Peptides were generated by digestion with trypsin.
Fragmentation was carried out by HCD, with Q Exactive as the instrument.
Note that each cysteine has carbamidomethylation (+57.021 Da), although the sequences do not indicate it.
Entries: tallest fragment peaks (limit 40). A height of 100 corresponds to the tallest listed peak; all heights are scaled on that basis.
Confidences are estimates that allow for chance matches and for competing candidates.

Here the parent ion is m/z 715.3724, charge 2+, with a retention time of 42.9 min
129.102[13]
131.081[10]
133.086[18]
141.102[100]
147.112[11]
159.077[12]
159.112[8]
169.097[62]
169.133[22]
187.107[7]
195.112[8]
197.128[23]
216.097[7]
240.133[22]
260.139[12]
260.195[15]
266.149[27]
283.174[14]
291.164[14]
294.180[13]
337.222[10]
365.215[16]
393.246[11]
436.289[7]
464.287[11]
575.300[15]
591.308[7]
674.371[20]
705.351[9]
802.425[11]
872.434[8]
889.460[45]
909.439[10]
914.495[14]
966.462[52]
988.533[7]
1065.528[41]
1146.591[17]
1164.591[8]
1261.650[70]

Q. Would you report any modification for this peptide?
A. No, there is none to report.

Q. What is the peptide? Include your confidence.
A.
1. APPVVGGFNSNVGSK: 99%

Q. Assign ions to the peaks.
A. 129.102 is y1-H2O | 141.102 is a2 | 147.112 is y1 | 169.097 is b2 | 169.133 is PV-CO internal | 195.112 is PP internal | 197.128 is PV internal | 266.149 is b3 | 291.164 is y3 | 294.180 is PPV internal | 337.222 is a4 | 365.215 is b4 | 393.246 is PPVV internal | 436.289 is a5 | 464.287 is b5 | 591.308 is y6 | 705.351 is y7 | 909.439 is y9 | 966.462 is y10 | 1065.528 is y11 | 1146.591 is y12-H2O | 1164.591 is y12 | 1261.650 is y13

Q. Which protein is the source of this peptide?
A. D-glucuronyl C5-epimerase (GLCE, O94923), residues 84 to 98.

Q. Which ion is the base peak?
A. The peak at m/z 141.102 is assigned to a2, which represents the first 2 residues (AP), charge 1+, minus CO.

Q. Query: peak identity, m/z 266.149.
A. Assignment for m/z 266.149: b3, i.e. the first 3 residues (APP), charge 1+.

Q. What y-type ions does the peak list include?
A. y1, y3, y6, y7, y9, y10, y11, y12 and y13.